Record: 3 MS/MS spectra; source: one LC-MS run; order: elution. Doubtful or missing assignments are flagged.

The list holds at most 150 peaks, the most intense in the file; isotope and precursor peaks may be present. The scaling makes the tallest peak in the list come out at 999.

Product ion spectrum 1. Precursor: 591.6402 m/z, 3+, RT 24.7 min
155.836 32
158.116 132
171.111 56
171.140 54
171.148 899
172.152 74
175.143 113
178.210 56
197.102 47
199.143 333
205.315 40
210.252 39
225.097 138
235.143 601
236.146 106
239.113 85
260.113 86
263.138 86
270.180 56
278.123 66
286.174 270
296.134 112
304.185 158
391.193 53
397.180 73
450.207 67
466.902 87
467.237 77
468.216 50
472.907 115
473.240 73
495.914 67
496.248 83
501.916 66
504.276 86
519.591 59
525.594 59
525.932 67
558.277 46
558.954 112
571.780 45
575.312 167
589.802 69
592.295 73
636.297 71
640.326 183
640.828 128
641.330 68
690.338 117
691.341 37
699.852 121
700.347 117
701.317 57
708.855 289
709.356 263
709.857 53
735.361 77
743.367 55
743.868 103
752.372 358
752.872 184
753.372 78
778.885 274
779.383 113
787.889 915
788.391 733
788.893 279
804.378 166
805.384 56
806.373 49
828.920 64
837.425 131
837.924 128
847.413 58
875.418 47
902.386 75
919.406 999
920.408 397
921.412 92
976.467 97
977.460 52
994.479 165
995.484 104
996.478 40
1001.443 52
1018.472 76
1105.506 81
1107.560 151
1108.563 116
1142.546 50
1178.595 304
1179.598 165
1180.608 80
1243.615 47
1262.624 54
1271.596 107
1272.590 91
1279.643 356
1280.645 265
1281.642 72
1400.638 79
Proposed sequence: no confident match
Observed mass: 1771.899 Da

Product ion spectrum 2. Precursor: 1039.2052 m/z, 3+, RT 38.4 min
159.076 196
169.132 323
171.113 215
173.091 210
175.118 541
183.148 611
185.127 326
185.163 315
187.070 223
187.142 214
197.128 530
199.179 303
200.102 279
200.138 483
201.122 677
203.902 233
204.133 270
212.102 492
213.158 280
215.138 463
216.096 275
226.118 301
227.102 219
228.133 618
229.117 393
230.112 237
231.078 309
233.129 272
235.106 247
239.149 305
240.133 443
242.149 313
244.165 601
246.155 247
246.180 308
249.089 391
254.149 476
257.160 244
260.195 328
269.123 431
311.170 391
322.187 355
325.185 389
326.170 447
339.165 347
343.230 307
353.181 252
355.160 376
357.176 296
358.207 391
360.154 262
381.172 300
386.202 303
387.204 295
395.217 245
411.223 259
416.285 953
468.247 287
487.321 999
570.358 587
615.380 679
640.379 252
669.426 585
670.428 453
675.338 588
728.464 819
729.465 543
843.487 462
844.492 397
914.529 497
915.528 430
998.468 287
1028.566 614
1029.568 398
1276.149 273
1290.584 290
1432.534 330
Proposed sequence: KQTLVVATNITMLN(deam)DSENINADIQAGLVK isolated at M+1
ID confidence: doubtful
Competing matches: KQTLVVATNITMLNDSEN(deam)INADIQAGLVK isolated at M+1, doubtful; KQTLVVATN(deam)ITMLNDSENINADIQAGLVK isolated at M+1, doubtful
Observed mass: 3114.594 Da (M+1 peak)
Explained peaks (top candidate): b2-H2O (239.149) | b2-NH3 (240.133) | internal AGL (242.149) | y5 2+ (244.165) | y2 (246.180) | b2 (257.160) | internal ENI-H2O (339.165) | internal ENI (357.176) | b3 (358.207) | internal MLN(deam) (360.154) | internal VATN (386.202) | y4 (416.285) | y5 (487.321) | b5 (570.358) | y6 (615.380) | b6 (669.426) | b6 M+1 (670.428) | y7 (728.464) | y7 M+1 (729.465) | y8 (843.487) | y8 M+1 (844.492) | y9 (914.529) | y9 M+1 (915.528) | y10 (1028.566) | y10 M+1 (1029.568)

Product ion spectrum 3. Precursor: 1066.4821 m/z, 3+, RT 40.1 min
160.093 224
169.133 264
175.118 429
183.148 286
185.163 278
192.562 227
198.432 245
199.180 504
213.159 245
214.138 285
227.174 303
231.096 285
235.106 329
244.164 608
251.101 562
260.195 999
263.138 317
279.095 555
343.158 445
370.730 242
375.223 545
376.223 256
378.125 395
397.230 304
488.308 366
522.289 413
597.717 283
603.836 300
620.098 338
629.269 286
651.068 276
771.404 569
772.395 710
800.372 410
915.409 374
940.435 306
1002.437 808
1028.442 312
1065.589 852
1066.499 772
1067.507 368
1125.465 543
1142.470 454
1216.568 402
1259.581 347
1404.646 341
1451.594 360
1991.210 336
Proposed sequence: EELNQHNYNYYVLDNATISDYDFDIK isolated at M+1
ID confidence: fairly confident
Competing matches: none in contention
Elemental formula: C143H202N34O50; Observed mass: 3196.424 Da (M+1 peak); Residues whose order the peaks leave open: E1-Y8, Y10-A16, T17-I18, Y21-D22, I25-K26
Explained peaks: a2 (231.096) | y2 (260.195) | internal LDN (343.158) | y3 (375.223) | internal YVL (376.223) | internal DFD (378.125) | y4 (522.289) | y6 (800.372) | y7 (915.409) | y8 (1002.437) | b8 (1028.442) | b9-NH3 (1125.465) | b9 (1142.470) | y10 (1216.568) | b11-NH3 (1451.594)

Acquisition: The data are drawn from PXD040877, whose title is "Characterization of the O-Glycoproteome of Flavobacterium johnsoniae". The material is from Flavobacterium johnsoniae UW101. Sample conditions: strain: UW101; material: soluble fraction; extract: SDS-PAGE gel bands, trypsin digest. Proteins were cut into peptides with trypsin. Acquisition was done on Orbitrap Fusion Lumos.